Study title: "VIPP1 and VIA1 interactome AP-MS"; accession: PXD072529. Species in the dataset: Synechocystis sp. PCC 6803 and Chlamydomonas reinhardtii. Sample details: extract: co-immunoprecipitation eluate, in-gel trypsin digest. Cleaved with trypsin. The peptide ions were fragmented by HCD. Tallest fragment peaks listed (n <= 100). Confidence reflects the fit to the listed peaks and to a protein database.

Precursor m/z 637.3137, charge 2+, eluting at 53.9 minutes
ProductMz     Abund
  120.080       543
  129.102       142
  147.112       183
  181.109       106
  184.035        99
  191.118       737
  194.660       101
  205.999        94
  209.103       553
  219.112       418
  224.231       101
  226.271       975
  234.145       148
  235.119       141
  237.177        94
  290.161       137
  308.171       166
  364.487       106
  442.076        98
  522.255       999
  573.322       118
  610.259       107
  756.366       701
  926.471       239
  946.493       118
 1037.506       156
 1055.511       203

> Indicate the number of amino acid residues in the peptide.
Number of residues: 11.

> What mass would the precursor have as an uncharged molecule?
The value is 1272.613 Da, the product of (m/z − 1.00728) and 2.

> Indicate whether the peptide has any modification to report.
None to report.

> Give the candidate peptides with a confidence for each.
AFEGIPHPYDK, confident, 99%

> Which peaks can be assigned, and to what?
{"120.080": "Imm-F", "129.102": "y1-H2O", "147.112": "y1", "191.118": "a2", "219.112": "b2", "235.119": "int. PH", "522.255": "y4", "610.259": "int. PHPYD", "756.366": "y6", "926.471": "y8", "1037.506": "y9-H2O", "1055.511": "y9"}

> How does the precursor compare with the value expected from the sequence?
The expected m/z is 637.3142, making the error -0.8 ppm.